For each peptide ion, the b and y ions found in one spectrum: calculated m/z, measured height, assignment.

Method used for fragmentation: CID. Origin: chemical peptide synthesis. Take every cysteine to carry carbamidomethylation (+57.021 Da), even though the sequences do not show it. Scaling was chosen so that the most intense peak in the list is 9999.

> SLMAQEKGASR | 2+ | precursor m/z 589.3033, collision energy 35
• 489.245 | 9999 = y9^2+
• 846.443 | 4277 = y8
• 775.406 | 3640 = y7
• 390.210 | 3632 = y4
• 518.305 | 3598 = y5
• 647.347 | 3413 = y6
• 423.725 | 3198 = y8^2+
• 977.483 | 2267 = y9
• 332.164 | 1105 = b3
• 545.787 | 870 = y10^2+
• 201.123 | 854 = b2
• 660.302 | 688 = b6
• 403.201 | 626 = b4
• 333.188 | 545 = y3
• 531.260 | 453 = b5
• 388.206 | 360 = y7^2+
• 1003.488 | 359 = b10
• 916.456 | 339 = b9
• 262.151 | 325 = y2
• 175.119 | 238 = y1
• 845.419 | 217 = b8
• 788.397 | 167 = b7
• 458.731 | 90 = b9^2+
• 502.247 | 54 = b10^2+
• 324.177 | 35 = y6^2+
• 259.656 | 33 = y5^2+
• 423.213 | 29 = b8^2+
• 394.702 | 6 = b7^2+
• 1090.567 | 4 = y10

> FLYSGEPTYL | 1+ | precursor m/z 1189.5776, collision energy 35
• 1058.483 | 9999 = b9
• 493.266 | 8656 = y4
• 697.319 | 3393 = b6
• 929.425 | 3095 = y8
• 679.330 | 2359 = y6
• 895.420 | 1986 = b8
• 766.362 | 1163 = y7
• 622.308 | 749 = y5
• 794.372 | 352 = b7
• 511.255 | 194 = b4
• 424.223 | 182 = b3
• 1042.509 | 145 = y9
• 568.277 | 132 = b5
• 396.213 | 66 = y3

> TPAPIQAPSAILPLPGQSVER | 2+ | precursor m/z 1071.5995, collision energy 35
• 982.532 | 9999 = y9
• 1463.822 | 6957 = y14
• 772.395 | 5805 = y7
• 937.031 | 4567 = y18^2+
• 1095.616 | 3884 = y10
• 1160.667 | 2522 = b12
• 972.549 | 2199 = y19^2+
• 1370.804 | 2035 = b14
• 1534.859 | 1742 = y15
• 1047.583 | 1625 = b11
• 1208.700 | 1221 = y11
• 679.377 | 1086 = b7
• 885.479 | 492 = y8
• 1662.917 | 472 = y16
• 1279.737 | 460 = y12
• 934.499 | 446 = b10
• 608.340 | 432 = b6
• 831.962 | 368 = y16^2+
• 1366.769 | 341 = y13
• 1021.076 | 322 = y20^2+
• 1968.080 | 249 = b20
• 480.282 | 234 = b5
• 490.262 | 221 = y4
• 863.462 | 189 = b9
• 1257.720 | 178 = b13
• 675.342 | 176 = y6
• 618.321 | 176 = y5
• 767.933 | 155 = y15^2+
• 732.414 | 132 = y14^2+
• 888.504 | 124 = y17^2+
• 1873.054 | 123 = y18
• 1652.937 | 108 = b17
• 776.430 | 96 = b8
• 1467.857 | 96 = b15
• 1524.878 | 74 = b16
• 548.311 | 64 = y10^2+
• 367.198 | 60 = b4
• 1839.037 | 54 = b19
• 403.230 | 51 = y3
• 1776.001 | 49 = y17
• 640.372 | 44 = y12^2+
• 1944.091 | 42 = y19
• 683.888 | 19 = y13^2+
• 1739.969 | 17 = b18